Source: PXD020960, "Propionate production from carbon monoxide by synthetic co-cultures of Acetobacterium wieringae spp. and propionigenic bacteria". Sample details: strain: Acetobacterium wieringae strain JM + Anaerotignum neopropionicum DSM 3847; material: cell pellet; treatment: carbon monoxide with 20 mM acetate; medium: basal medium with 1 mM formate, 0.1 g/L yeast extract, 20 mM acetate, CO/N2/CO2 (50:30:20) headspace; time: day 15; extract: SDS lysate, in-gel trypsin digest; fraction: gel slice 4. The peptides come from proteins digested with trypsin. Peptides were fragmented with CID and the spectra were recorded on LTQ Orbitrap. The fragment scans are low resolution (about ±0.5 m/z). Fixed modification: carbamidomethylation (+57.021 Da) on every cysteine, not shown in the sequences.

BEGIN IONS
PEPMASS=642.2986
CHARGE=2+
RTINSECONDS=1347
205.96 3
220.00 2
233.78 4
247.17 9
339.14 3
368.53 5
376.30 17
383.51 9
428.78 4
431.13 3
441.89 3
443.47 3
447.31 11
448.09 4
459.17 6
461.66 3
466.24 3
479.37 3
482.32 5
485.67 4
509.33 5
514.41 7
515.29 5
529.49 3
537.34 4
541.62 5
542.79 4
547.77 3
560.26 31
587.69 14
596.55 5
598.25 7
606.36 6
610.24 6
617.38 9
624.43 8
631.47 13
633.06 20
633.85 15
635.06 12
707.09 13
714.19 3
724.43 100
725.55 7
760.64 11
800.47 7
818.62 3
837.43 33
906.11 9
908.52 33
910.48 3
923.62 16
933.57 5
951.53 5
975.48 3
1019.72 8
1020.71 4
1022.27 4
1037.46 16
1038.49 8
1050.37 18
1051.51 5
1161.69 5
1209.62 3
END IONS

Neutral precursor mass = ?
Neutral mass: 1282.583 Da; formula: (m/z − 1.00728) × 2.

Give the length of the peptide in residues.
It has 12 residues.

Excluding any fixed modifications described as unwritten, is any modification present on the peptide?
Yep: oxidation on M1.

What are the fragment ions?
466.24 = y4; 724.43 = y7; 837.43 = y8; 908.52 = y9; 1037.46 = y10; 247.17 = b2; 376.30 = b3; 447.31 = b4; 560.26 = b5; 617.38 = b6; 933.57 = b9; 800.47 = b8-H2O; 725.55 = y7 M+1; 1038.49 = y10 M+1

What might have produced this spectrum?
  M(ox)VEAIGNSDGFK (0.99)